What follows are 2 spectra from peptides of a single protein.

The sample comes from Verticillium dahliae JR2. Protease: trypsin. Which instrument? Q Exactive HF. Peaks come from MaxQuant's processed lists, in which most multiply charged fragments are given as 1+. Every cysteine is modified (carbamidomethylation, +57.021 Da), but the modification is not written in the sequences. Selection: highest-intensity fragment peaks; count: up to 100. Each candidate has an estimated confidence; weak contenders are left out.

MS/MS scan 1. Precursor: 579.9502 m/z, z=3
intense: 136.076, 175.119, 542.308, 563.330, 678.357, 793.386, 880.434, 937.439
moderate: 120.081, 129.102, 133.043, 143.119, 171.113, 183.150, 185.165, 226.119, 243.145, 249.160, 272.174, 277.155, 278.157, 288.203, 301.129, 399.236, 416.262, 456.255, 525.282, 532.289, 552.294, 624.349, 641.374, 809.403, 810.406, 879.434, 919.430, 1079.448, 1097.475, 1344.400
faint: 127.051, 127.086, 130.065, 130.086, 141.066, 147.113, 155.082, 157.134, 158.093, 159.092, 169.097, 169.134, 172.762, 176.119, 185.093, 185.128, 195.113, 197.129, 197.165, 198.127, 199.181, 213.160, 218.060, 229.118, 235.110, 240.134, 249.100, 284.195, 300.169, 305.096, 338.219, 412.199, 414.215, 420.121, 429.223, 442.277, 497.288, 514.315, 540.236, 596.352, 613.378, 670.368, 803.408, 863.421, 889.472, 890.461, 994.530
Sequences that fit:
1. KNWIVCGSDDFQLR (99%)
Matched peaks:
120.081  imm F
133.043  imm C(cam)
158.093  y(1)-NH3+
159.092  imm W
175.119  y(1)+
185.165  internal IV-CO
213.160  internal IV
218.060  internal CG
226.119  b(2)-NH3+
243.145  b(2)+
272.174  internal WI-CO
288.203  y(2)+
300.169  internal WI
301.129  internal NW
399.236  y(3)-NH3+
412.199  b(3)-NH3+
414.215  internal NWI
416.262  y(3)+
420.121  internal CGSD
429.223  b(3)+
514.315  a(4)+
525.282  b(4)-NH3+
540.236  y(9)-H2O++
542.308  b(4)+
563.330  y(4)+
624.349  b(5)-NH3+
641.374  b(5)+
678.357  y(5)+
793.386  y(6)+
919.430  y(8)-H2O+
937.439  y(8)+
1097.475  y(9)+

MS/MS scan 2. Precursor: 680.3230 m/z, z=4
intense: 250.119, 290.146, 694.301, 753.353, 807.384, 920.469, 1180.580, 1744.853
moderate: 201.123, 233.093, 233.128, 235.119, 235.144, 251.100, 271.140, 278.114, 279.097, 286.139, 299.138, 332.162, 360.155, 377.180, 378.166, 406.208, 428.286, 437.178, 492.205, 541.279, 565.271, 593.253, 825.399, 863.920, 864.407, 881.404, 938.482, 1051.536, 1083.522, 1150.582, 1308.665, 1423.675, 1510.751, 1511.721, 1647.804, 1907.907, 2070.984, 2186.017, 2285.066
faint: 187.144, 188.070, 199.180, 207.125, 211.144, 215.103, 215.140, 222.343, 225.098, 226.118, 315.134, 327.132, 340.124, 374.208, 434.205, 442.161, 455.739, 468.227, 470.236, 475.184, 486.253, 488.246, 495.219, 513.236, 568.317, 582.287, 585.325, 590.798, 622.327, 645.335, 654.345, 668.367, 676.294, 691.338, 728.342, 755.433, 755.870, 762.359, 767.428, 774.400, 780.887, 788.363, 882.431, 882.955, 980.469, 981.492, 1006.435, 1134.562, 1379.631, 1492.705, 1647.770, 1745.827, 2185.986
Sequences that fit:
1. GVNYVDYYPHSDKPYLLTTSDDR (99%)
Matched peaks:
187.144  internal LT-CO
207.125  internal PH-CO
215.103  internal VD
215.140  internal LT
225.098  internal HS
235.119  internal PH
250.119  internal NY-CO
271.140  b(3)+
278.114  internal NY
279.097  internal DY
290.146  y(2)+
299.138  internal YY-CO
327.132  internal YY
340.124  internal HSD
374.208  internal PYL
377.180  internal VNY
378.166  internal YVD
406.208  a(4)+
434.205  b(4)+
437.178  internal PHSD
442.161  internal DYY
475.184  y(4)-NH3+
492.205  y(4)+
565.271  internal PHSDK
582.287  y(15)+++
590.798  y(10)++
593.253  y(5)+
676.294  y(6)-H2O+
694.301  y(6)+
755.870  y(13)++
762.359  y(19)+++
807.384  y(7)+
863.920  y(15)-H2O++
864.407  y(15)-NH3++
920.469  y(8)+
1083.522  y(9)+
1180.580  y(10)+
1308.665  y(11)+
1492.705  y(13)-H2O+
1510.751  y(13)+
1647.804  y(14)+
1744.853  y(15)+
1907.907  y(16)+
2070.984  y(17)+
2186.017  y(18)+
2285.066  y(19)+

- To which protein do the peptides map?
  Coatomer subunit beta' (BJF96_g3590, A0A2J8CRP9).

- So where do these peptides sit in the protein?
  KNWIVCGSDDFQLR (67-80), GVNYVDYYPHSDKPYLLTTSDDR (186-208).

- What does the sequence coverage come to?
  That is 37 of 853 residues, so 4%.